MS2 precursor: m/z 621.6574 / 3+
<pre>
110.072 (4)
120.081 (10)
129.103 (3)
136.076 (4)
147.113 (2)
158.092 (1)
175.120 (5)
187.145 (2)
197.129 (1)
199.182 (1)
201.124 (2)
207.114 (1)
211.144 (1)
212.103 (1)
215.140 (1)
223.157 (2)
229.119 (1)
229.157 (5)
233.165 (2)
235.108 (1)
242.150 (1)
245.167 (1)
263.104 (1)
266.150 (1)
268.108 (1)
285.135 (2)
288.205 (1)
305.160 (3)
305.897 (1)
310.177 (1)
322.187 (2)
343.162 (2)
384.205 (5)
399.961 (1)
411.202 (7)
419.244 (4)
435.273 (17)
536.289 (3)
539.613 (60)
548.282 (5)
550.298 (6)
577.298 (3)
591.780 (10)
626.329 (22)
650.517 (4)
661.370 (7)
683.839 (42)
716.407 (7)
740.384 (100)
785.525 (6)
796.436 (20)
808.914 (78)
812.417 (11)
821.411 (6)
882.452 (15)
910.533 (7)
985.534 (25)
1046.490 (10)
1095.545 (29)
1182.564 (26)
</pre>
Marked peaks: 740.384 y12++ | 808.914 y13++ | 539.613 y13+++ | 683.839 y11++ | 1095.545 y9+ | 626.329 y10++ | 796.436 y6+ | 435.273 y3+ | 882.452 y14++ | 120.081 immonium F | 550.298 y4+ | 384.205 b3+ | 175.120 y1+ | 548.282 y9++ | 110.072 immonium H | 305.160 y2-NH3+ | 322.187 y2+ | 201.124 int(LD-CO) | 285.135 int(FH) | 158.092 y1-NH3+ | 263.104 int(DF) | 235.108 int(DF-CO) | 229.119 int(LD)
Top hit: VFHLDRPSDFVDLFR
Conf.: 99%
Molecular formula: C87H127N23O23
Explained intensity: 71%
Cleavages seen: 11 of 14
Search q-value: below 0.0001
Protein: Sec1 family protein (BN1205_090560, B6KFG2)
Position in protein: 143-157
Neutral mass: 1861.950 Da
Order not fixed by the main ion series: P7-D9, F10-V11

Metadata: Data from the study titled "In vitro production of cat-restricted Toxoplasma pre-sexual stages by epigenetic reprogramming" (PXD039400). Organisms in this study: Homo sapiens and Toxoplasma gondii RH. Sample conditions: strain: RH AP2XII-1 mAID / AP2XI-2 mAID; material: infected human foreskin fibroblast cells; genotype: AP2XII-1 and AP2XI-2 conditional double knockdown (auxin-inducible degron); treatment: indole-3-acetic acid (AP2 depletion); time: 48 h; medium: DMEM with 10% fetal bovine serum. Cleavage enzyme: trypsin. These spectra were measured on Q Exactive HF.